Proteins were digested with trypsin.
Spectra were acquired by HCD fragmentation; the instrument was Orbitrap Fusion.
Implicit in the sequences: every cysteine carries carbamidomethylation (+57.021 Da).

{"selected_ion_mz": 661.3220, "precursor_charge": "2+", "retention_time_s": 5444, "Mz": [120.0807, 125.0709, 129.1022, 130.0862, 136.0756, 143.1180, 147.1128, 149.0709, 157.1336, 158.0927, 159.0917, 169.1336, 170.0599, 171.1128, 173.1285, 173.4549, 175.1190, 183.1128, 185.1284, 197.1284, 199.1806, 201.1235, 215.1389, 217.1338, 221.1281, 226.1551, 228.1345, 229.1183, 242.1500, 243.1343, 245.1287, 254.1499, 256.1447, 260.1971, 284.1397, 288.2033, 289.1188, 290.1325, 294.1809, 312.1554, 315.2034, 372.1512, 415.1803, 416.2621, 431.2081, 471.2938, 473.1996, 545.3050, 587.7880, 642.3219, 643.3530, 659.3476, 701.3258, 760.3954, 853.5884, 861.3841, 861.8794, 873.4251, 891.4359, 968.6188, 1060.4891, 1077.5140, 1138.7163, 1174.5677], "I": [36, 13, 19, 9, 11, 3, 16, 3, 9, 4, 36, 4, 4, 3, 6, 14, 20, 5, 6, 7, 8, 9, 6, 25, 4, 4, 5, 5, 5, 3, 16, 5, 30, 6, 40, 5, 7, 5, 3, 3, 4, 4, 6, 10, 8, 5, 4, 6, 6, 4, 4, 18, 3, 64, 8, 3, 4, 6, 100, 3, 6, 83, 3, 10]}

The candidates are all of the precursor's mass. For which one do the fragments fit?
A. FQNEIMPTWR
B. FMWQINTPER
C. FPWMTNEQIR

Candidate C. For the b and y ions, the match counts are 3 for A, 3 for B and 12 for C.

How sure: 99%
Fragment matches: 175.1190 [y1], 288.2033 [y2], 416.2621 [y3], 545.3050 [y4], 659.3476 [y5], 760.3954 [y6], 891.4359 [y7], 1077.5140 [y8], 1174.5677 [y9], 587.7880 [y9^2+], 245.1287 [b2], 431.2081 [b3], 158.0927 [y1-NH3], 642.3219 [y5-NH3], 873.4251 [y7-H2O], 1060.4891 [y8-NH3], 217.1338 [a2], 242.1500 [QI internal], 256.1447 [PW-CO internal], 284.1397 [PW internal], 372.1512 [NEQ internal], 415.1803 [PWM internal], 473.1996 [TNEQ internal], 120.0807 [imm. F], 159.0917 [imm. W]